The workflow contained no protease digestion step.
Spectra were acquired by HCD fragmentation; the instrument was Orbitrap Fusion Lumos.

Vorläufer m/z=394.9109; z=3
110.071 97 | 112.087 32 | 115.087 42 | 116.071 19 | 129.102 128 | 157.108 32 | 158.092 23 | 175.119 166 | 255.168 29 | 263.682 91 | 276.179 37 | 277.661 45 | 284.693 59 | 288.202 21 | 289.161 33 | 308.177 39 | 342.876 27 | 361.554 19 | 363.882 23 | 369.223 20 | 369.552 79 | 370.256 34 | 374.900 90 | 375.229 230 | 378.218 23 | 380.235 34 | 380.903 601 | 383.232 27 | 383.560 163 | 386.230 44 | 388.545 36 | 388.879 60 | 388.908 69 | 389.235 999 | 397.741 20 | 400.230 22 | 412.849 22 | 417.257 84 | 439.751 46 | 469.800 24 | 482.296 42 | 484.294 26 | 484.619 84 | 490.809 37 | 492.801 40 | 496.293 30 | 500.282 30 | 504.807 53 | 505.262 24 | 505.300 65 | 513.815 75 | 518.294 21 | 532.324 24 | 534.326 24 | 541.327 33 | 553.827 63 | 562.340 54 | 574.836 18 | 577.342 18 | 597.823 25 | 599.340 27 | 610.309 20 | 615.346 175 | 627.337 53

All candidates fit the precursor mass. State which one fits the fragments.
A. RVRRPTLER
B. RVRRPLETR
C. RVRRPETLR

C
Matched b and y ions: 8 for A, 8 for B and 10 for C.

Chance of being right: 99%
Fragment ions: p-NH3+++ at 389.235; y5+ at 615.346; y1+ at 175.119; y8++ at 513.815; p-H2O+++ at 388.908; y8-NH3++ at 505.300; b4++ at 284.693; b8++ at 504.807; b7-NH3++ at 439.751; y6++ at 386.230; y5++ at 308.177; b4-NH3++ at 276.179; imm(R-NH3) at 112.087; y1-H2O+ at 157.108; b8-NH3++ at 496.293; y4-H2O+ at 500.282; y8+++ at 342.876; y1-NH3+ at 158.092; y2+ at 288.202; y4+ at 518.294; b6++ at 397.741